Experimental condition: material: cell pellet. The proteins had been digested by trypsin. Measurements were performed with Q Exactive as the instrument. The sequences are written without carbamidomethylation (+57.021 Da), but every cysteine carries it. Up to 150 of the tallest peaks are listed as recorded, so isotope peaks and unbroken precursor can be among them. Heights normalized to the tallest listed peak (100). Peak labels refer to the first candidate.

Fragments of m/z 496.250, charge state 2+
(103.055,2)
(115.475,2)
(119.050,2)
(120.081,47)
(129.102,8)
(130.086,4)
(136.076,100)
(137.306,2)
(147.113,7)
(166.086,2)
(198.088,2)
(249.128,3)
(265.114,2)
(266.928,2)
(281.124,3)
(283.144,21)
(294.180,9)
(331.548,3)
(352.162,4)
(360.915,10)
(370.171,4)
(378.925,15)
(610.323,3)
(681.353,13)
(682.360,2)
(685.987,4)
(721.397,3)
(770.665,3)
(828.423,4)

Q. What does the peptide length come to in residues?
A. Residue count: 8.

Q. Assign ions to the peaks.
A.
Imm-Y	136.076
Imm-F	120.081
a2	283.144
y6	681.353
y2	294.180
y1-H2O	129.102
y1	147.113
y7	828.423
y1-NH3	130.086
y5	610.323
y6 iso1	682.360

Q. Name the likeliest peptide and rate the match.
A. YFANTTFK
Confidence in the match: 99%

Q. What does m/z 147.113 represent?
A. Peak at m/z 147.113, assigned y1: the last residue (K), charge 1+.

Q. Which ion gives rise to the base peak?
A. m/z 136.076 = Imm-Y; the immonium ion of tyrosine.

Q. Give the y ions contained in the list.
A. y1, y2, y5, y6 and y7.